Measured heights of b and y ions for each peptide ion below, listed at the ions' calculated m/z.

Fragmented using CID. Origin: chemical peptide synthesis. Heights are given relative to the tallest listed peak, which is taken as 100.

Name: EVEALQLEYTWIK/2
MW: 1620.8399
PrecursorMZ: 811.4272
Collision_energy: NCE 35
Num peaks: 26
260.197 6 y2
358.161 4 b3
429.198 10 b4
446.276 35 y3
540.790 2 y8^2+
542.282 21 b5
547.324 47 y4
597.332 4 y9^2+
632.850 2 y10^2+
670.341 20 b6
697.372 23 y11^2+
710.387 61 y5
746.906 7 y12^2+
783.425 84 b7
839.430 78 y6
912.467 28 b8
952.514 84 y7
1075.531 25 b9
1080.572 100 y8
1176.578 31 b10
1193.656 37 y9
1264.694 21 y10
1362.658 6 b11
1393.736 11 y11
1475.742 21 b12
1492.805 1 y12

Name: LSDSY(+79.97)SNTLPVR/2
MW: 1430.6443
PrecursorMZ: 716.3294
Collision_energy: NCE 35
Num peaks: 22
274.187 1 y2
316.150 3 b3
371.240 100 y3
403.182 2 b4
484.324 25 y4
515.242 1 y8^2+
558.758 2 y9^2+
585.372 9 y5
616.271 10 y10^2+
646.212 5 b5
659.787 7 y11^2+
699.415 11 y6
733.244 1 b6
786.447 21 y7
847.287 4 b7
948.335 9 b8
1029.476 10 y8
1061.419 33 b9
1116.509 10 y9
1231.535 6 y10
1257.540 5 b11
1318.568 1 y11

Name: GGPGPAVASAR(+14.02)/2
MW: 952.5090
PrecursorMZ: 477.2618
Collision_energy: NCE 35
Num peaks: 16
212.103 2 b3
260.172 1 y2
269.124 16 b4
343.203 8 y7^2+
347.204 6 y3
366.177 1 b5
418.241 21 y4
420.240 100 y9^2+
437.214 5 b6
448.751 2 y10^2+
517.309 7 y5
536.283 12 b7
588.346 2 y6
607.320 4 b8
685.399 34 y7
742.421 6 y8

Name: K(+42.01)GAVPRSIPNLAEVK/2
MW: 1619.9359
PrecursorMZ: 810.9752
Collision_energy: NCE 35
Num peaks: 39
228.134 2 b2
246.181 10 y2
299.171 25 b3
369.716 10 b7^2+
375.224 21 y3
385.724 2 y7^2+
398.240 12 b4
426.259 5 b8^2+
442.266 1 y8^2+
446.261 15 y4
474.785 9 b9^2+
485.782 1 y9^2+
495.293 2 b5
531.806 19 b10^2+
559.345 8 y5
588.348 57 b11^2+
612.359 7 y11^2+
623.867 41 b12^2+
651.394 6 b6
661.893 5 y12^2+
673.388 3 y6
688.388 66 b13^2+
697.412 13 y13^2+
725.922 4 y14^2+
738.426 23 b7
770.441 39 y7
851.510 100 b8
883.525 5 y8
948.562 4 b9
970.557 4 y9
1062.605 21 b10
1126.658 2 y10
1175.690 29 b11
1223.711 26 y11
1246.727 48 b12
1322.779 3 y12
1375.769 95 b13
1393.816 3 y13
1474.838 33 b14

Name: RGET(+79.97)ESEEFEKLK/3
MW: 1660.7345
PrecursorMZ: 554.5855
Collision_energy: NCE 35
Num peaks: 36
172.090 1 b3^2+
194.650 2 y3^2+
214.130 7 b2
259.171 7 y4^2+
260.197 18 y2
262.597 12 b4^2+
327.118 2 b5^2+
332.705 24 y5^2+
343.172 19 b3
370.634 11 b6^2+
388.292 85 y3
397.226 26 y6^2+
435.155 6 b7^2+
461.748 33 y7^2+
499.677 12 b8^2+
505.264 100 y8^2+
517.334 48 y4
524.186 21 b4
569.785 14 y9^2+
573.211 8 b9^2+
637.732 4 b10^2+
653.229 34 b5
660.292 5 y10^2+
664.403 73 y5
701.780 8 b11^2+
724.813 7 y11^2+
740.261 16 b6
753.324 11 y12^2+
758.322 27 b12^2+
793.445 47 y6
869.304 23 b7
922.488 10 y7
998.346 18 b8
1009.520 3 y8
1145.415 2 b9
1274.457 6 b10

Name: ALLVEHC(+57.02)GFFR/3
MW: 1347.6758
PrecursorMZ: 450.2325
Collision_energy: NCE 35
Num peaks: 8
185.128 16 b2
298.213 6 b3
397.281 4 b4
412.210 2 b7^2+
476.708 14 y7^2+
526.277 42 y4
582.785 100 y9^2+
639.327 3 y10^2+

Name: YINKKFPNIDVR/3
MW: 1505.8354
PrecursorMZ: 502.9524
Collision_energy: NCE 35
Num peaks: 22
175.119 5 y1
260.150 1 b4^2+
274.187 100 y2
277.155 12 b2
357.201 26 y6^2+
389.214 21 y3
391.198 1 b3
397.732 13 b6^2+
430.735 4 y7^2+
446.258 10 b7^2+
494.782 11 y8^2+
519.293 5 b4
558.830 3 y9^2+
559.821 10 b9^2+
616.341 92 y5
617.335 77 b10^2+
647.388 2 b5
666.869 2 b11^2+
672.393 10 y11^2+
713.394 45 y6
794.456 20 b6
860.462 1 y7

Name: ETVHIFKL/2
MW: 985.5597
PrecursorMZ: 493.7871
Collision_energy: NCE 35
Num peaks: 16
260.197 4 y2
329.208 3 y5^2+
330.166 1 b3
364.192 4 b6^2+
378.742 10 y6^2+
407.265 13 y3
428.240 100 b7^2+
429.266 45 y7^2+
467.225 4 b4
520.349 5 y4
580.309 4 b5
657.408 6 y5
727.377 9 b6
756.477 3 y6
855.472 4 b7
857.524 18 y7

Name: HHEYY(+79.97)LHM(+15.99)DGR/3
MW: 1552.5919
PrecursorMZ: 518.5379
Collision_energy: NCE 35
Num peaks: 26
175.119 3 y1
202.587 3 b3^2+
232.140 60 y2
247.605 3 y4^2+
275.125 43 b2
284.119 8 b4^2+
316.134 10 y5^2+
347.167 8 y3
372.677 5 y6^2+
404.168 5 b3
405.634 8 b5^2+
462.176 8 b6^2+
494.203 30 y4
530.705 25 b7^2+
567.231 12 b4
575.723 25 y8^2+
604.223 8 b8^2+
631.262 60 y5
640.244 23 y9^2+
661.737 100 b9^2+
690.247 7 b10^2+
708.774 53 y10^2+
744.346 3 y6
810.261 8 b5
923.345 13 b6
1150.439 2 y8

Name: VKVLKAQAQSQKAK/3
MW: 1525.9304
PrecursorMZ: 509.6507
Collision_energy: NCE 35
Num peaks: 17
228.171 8 b2
327.239 4 b3
440.323 2 b4
474.303 1 y4
480.267 3 y9^2+
483.808 2 b9^2+
544.315 7 y10^2+
561.336 4 y5
568.418 1 b5
600.857 30 y11^2+
650.391 100 y12^2+
655.401 3 b12^2+
689.394 2 y6
690.920 6 b13^2+
714.438 7 y13^2+
760.431 2 y7
959.527 2 y9

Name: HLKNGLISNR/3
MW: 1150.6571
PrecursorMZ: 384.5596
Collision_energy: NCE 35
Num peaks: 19
175.119 3 y1
245.143 4 y4^2+
247.148 2 b4^2+
251.150 20 b2
275.658 1 b5^2+
289.162 7 y2
301.685 1 y5^2+
332.200 7 b6^2+
376.194 40 y3
379.245 100 b3
432.259 2 b8^2+
451.264 86 y8^2+
489.278 36 y4
493.288 1 b4
507.806 11 y9^2+
550.310 1 b5
602.362 1 y5
659.383 1 y6
663.394 3 b6

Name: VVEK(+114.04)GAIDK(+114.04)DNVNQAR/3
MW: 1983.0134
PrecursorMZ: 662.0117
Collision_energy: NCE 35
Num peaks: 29
199.144 4 b2
246.156 4 y2
328.187 2 b3
374.215 5 y3
488.258 40 y4
529.771 25 y8^2+
570.325 16 b4
584.820 9 b9^2+
587.326 47 y5
627.346 5 b5
642.333 10 b10^2+
643.826 17 y10^2+
679.345 5 y11^2+
698.383 8 b6
699.355 13 b11^2+
701.369 16 y6
707.855 47 y12^2+
748.889 18 b12^2+
805.910 2 b13^2+
811.467 15 b7
816.396 14 y7
828.924 22 y13^2+
869.940 3 b14^2+
893.446 100 y14^2+
905.458 4 b15^2+
926.494 8 b8
942.980 9 y15^2+
1058.534 2 y8
1173.561 2 y9